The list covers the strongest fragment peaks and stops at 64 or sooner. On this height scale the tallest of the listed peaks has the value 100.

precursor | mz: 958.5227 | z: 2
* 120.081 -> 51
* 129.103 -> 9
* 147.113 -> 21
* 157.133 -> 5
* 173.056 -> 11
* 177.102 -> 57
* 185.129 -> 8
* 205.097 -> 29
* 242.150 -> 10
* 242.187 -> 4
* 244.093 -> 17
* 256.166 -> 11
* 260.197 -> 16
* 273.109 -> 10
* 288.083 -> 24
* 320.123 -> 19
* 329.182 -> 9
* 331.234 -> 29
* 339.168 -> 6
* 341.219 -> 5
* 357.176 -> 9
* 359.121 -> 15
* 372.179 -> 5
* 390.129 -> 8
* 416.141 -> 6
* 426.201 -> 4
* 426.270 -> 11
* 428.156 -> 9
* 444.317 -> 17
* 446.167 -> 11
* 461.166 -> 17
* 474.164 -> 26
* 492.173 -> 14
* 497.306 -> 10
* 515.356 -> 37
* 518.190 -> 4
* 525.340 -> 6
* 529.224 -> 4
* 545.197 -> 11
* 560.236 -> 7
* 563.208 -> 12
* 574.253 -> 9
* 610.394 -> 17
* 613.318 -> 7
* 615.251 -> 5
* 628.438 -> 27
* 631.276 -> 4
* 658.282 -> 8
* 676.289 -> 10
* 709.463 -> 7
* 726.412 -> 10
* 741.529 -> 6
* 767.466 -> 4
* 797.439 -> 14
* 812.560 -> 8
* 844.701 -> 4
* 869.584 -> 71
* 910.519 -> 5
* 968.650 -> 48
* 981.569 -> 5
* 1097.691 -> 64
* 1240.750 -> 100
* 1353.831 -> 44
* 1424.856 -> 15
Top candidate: GFDGDALE[Methyl]EVGAIIALALK
Chance of being right: 90%
Mods: methylation on E8; Intensity explained: 81%; Cleavages seen: 16 of 18; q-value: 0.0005; Protein match: Serine hydroxymethyltransferase (glyA, P39148); Location: 367-385; Taxon: Bacillus subtilis
Peak assignments: y1 (147.113), y2 (260.197), y3 (331.234), y4 (444.317), y5 (515.356), y6 (628.438), y7 (741.529), y8 (812.560), y9 (869.584), y10 (968.650), y11 (1097.691), y12 (1240.750), y13 (1353.831), y14 (1424.856), b2 (205.097), b3 (320.123), b5 (492.173), b6 (563.208), b7 (676.289), y1-H2O (129.103), y2-H2O (242.187), b5-H2O (474.164), b6-H2O (545.197), b7-H2O (658.282), a2 (177.102), AL-CO internal (157.133), DG internal (173.056), AL internal (185.129), GAI internal (242.150), GDA internal (244.093), ALA internal (256.166), E[Methyl]E internal (273.109), DGD internal (288.083), VGAI internal (341.219), GDAL internal (357.176), DGDA internal (359.121), E[Methyl]EV internal (372.179), immonium F (120.081)

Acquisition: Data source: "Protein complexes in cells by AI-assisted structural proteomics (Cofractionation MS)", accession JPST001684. The origin of the sample is Bacillus subtilis subsp. subtilis str. 168. Sample details: strain: 168. Protein digestion was performed with trypsin. For these measurements the instrument was Q Exactive.